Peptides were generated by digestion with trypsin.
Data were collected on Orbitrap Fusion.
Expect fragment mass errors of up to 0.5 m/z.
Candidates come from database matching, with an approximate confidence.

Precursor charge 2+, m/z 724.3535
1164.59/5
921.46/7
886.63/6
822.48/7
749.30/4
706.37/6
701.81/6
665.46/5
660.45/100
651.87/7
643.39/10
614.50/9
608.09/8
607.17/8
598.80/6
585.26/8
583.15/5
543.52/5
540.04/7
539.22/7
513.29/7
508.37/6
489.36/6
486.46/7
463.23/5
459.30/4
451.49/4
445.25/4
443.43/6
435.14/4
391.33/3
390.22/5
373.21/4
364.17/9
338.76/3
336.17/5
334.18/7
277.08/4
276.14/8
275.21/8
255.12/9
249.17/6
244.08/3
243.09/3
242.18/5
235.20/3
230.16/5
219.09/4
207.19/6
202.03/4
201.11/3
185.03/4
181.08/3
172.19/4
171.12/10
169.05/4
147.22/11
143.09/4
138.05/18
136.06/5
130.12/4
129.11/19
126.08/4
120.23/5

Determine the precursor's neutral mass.
That works out to 1446.692 Da: (m/z − 1.00728) × 2.

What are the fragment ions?
508.37: y4; 749.30: y7; 607.17: y11++; 235.20: b2; 364.17: b3; 463.23: b4; 660.45: y6-H2O; 445.25: b4-H2O; 207.19: a2; 336.17: a3

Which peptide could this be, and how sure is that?
YAEVVHAGLGEM(+15.99)R - confident

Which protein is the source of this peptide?
DNA polymerase III subunit gamma/tau (dnaX, I7GFL4), residues 336 to 348.

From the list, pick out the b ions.
b2, b3 and b4.